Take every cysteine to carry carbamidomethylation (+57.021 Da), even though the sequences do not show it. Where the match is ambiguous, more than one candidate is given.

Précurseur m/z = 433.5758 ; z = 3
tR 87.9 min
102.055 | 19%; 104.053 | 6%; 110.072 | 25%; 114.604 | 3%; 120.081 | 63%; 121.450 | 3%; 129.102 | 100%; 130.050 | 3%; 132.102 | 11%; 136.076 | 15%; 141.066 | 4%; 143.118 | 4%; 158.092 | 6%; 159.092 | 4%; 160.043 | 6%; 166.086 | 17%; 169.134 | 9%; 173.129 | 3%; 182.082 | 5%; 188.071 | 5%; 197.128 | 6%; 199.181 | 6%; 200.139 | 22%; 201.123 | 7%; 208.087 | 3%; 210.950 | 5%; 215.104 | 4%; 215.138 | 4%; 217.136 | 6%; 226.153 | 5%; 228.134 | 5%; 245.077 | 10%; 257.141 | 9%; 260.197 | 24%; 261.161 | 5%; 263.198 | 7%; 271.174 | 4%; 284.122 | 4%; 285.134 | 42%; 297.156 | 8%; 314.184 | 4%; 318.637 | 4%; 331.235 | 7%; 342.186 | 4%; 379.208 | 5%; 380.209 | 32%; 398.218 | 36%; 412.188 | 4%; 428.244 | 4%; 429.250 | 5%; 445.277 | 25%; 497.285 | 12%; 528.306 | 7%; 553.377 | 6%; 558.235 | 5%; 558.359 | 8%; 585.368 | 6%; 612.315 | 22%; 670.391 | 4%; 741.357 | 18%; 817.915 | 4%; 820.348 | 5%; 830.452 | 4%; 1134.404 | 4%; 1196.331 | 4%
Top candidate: HFIVDELNAKL [99%]
Mods: none | Mass error: +1.9 ppm | Share of listed intensity explained: 55% | Protein: Beta-soluble NSF attachment protein (NAPB, Q9H115) | Residues: 213-223 | Neutral mass: 1297.706 Da | Residues the ladder does not order: H1-F2
Peaks accounted for: y1+ = 132.102; y2+ = 260.197; y3+ = 331.235; y4+ = 445.277; y5+ = 558.359; b2+ = 285.134; b3+ = 398.218; b4+ = 497.285; b5+ = 612.315; b6+ = 741.357; y5-NH3++ = 271.174; b3-H2O+ = 380.209; a2+ = 257.141; AK internal = 200.139; VD internal = 215.104; LN internal = 228.134; DE internal = 245.077; FI internal = 261.161; NAK internal = 314.184; imm. E = 102.055; imm. H = 110.072; imm. F = 120.081

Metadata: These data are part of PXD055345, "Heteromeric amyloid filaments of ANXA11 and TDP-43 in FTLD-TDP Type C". Sample source (organism): Homo sapiens. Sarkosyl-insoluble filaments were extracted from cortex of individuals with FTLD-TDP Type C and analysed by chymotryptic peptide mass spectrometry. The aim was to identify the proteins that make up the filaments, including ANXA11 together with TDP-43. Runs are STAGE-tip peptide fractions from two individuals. The sample: material: prefrontal cortex, sarkosyl-insoluble filament extract; clinical group: FTLD-TDP type C; extract: sarkosyl-insoluble, chymotrypsin digest; fraction: 3. Peptides were generated by digestion with chymotrypsin. MS2 spectra: HCD, acquired on Q Exactive Plus.